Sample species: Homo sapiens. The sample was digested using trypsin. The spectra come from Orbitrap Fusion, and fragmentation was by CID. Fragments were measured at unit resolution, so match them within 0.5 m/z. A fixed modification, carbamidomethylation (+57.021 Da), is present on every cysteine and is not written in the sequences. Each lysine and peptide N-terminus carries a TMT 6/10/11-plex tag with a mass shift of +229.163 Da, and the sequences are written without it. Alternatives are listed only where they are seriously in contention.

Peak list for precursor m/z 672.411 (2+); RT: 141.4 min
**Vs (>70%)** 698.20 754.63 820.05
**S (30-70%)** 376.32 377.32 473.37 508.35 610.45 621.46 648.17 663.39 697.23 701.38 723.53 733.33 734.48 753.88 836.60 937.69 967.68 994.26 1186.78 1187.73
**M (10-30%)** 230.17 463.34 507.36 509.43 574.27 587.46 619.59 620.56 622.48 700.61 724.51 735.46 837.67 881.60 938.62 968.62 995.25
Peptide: FMLLFSK
Posterior probability: 99%
Elemental formula: C60[13C]8H108N10[15N]2O13S
Monoisotopic mass: 1342.8089 Da
Explained intensity: 37%
Bonds covered: 6 of 6
From protein: Formin-like protein 3 (FMNL3, Q8IVF7)
Position in protein: 713-719
What each peak is: y1 = 376.32, y2 = 463.34, y3 = 610.45, y4 = 723.53, y5 = 836.60, y6 = 967.68, b2 = 508.35, b3 = 621.46, b4 = 734.48, b5 = 881.60, b6 = 968.62, parent-H2O++ = 663.39, b2 iso1 = 509.43, b3 iso1 = 622.48, y4 iso1 = 724.51, b4 iso1 = 735.46, y5 iso1 = 837.67